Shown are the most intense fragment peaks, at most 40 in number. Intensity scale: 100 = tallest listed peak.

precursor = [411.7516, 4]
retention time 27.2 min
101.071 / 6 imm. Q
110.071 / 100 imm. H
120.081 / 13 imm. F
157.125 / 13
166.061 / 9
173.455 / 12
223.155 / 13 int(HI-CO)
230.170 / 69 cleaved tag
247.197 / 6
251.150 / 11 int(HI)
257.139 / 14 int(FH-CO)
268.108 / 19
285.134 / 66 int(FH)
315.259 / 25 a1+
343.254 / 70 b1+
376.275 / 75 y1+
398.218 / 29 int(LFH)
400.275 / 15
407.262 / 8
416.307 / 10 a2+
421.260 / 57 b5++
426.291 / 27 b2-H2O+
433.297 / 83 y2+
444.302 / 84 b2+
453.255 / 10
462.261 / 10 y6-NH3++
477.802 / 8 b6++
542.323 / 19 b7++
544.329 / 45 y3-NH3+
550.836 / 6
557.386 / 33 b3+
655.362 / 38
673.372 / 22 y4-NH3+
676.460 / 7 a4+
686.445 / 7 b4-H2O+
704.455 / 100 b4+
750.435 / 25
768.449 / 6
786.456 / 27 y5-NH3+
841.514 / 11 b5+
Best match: (tmt)-LTLFHIEQGK(tmt) (0.99)
PTMs: a TMT 6/10/11-plex tag on the N-terminus and a TMT 6/10/11-plex tag on K10
Monoisotopic mass: 1642.9812 Da
Precursor error: -2.4 ppm
Cleavages seen: 9 of 9
Protein: Isoaspartyl peptidase/L-asparaginase (ASRGL1, Q7L266)
Neutral mass: 1642.977 Da

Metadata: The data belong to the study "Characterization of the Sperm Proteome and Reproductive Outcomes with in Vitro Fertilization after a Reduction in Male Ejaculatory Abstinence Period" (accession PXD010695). Sample source (organism): Homo sapiens. Sample conditions: material: sperm from semen; clinical group: normal. Peptides were generated by digestion with trypsin. Instrument and fragmentation method: Orbitrap Fusion, HCD.